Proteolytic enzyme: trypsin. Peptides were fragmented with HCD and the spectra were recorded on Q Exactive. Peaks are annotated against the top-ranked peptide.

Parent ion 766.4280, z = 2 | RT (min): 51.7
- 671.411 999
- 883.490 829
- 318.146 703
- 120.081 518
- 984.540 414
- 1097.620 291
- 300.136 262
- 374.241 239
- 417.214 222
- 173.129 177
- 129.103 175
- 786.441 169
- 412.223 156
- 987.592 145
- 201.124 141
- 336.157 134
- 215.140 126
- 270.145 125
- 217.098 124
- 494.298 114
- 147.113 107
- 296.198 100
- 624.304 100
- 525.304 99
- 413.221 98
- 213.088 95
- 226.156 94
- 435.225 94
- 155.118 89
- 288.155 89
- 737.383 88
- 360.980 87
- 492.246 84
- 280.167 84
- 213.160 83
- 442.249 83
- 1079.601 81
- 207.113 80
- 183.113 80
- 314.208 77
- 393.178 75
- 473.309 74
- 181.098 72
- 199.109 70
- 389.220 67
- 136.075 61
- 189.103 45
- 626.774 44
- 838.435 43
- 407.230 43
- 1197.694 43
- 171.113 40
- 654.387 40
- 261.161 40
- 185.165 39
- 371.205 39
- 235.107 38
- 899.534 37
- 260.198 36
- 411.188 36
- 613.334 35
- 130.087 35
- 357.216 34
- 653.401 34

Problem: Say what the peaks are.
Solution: imm. F (120.08), y1-H2O (129.10), y1-NH3 (130.09), y1 (147.11), internal-TP-CO (171.11), internal-TV-CO (173.13), internal-TP-H2O (181.10), internal-TV-H2O (183.11), internal-VL-CO (185.17), internal-TP (199.11), internal-TV (201.12), a2 (207.11), internal-PD (213.09), internal-VL (213.16), internal-LT (215.14), b2-H2O (217.10), b2 (235.11), y2 (260.20), internal-STV-H2O (270.15), internal-STV (288.16), internal-TVL-H2O (296.20), internal-TVL (314.21), b3-H2O (318.15), b3 (336.16), y3-NH3 (357.22), y3 (374.24), a4 (407.23), internal-TPDP (411.19), internal-PTVN (412.22), b4-H2O (417.21), b4 (435.23), y8++ (442.25), y4 (473.31), internal-PTVNI (525.30), internal-PDPTVN (624.30), y6-H2O (653.40), y6-NH3 (654.39), y6 (671.41), y7 (786.44), y8 (883.49), y9 (984.54), y10 (1097.62)

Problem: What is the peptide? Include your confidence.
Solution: FSTVLTPDPTVNIK
Match probability: 0.99

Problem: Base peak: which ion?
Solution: Peak at m/z 671.411, assigned y6: the last 6 residues (PTVNIK), charge 1+.

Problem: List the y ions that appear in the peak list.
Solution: y1, y2, y3, y4, y6, y7, y8, y9 and y10.

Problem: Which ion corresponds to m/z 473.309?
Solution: Ion y4 is the peak at m/z 473.309: the last 4 residues (VNIK), charge 1+.

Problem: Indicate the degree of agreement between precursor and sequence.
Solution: The computed m/z is 766.4220; the error is therefore +7.9 ppm.